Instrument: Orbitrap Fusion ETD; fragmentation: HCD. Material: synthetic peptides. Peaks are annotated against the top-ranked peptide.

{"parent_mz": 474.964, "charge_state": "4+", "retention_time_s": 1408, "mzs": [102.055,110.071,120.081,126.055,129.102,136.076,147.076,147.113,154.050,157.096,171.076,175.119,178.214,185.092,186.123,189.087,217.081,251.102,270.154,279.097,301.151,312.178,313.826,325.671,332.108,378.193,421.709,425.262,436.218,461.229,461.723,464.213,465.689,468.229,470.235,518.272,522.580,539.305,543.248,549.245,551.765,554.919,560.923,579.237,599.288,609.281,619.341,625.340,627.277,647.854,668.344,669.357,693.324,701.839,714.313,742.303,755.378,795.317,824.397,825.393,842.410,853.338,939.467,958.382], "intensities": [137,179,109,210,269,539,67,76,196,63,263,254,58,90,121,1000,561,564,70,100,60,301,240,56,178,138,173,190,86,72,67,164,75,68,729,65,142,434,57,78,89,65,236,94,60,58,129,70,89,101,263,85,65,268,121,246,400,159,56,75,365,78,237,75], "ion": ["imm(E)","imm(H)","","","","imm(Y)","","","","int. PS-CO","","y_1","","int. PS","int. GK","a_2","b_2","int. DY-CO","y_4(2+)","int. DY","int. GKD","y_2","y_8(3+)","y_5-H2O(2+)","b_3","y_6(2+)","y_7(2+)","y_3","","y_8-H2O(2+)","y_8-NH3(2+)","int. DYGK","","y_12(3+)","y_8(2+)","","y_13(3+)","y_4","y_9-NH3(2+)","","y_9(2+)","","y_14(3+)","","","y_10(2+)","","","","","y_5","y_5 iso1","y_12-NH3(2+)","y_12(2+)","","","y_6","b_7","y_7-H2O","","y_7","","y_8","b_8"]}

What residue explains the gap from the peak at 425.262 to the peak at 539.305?
Observed 114.043, residue mass 114.043, matched to asparagine (N).

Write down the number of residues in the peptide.
It contains 16 residues.

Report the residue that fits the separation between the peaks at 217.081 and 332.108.
Observed difference: 115.027. Matching residue: aspartate (D). Residue mass: 115.027.

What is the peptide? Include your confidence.
SEDYGKDYPSSENLHR
Match confidence: 0.99

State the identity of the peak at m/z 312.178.
m/z 312.178: y_2, the last 2 residues (HR), charge 1+.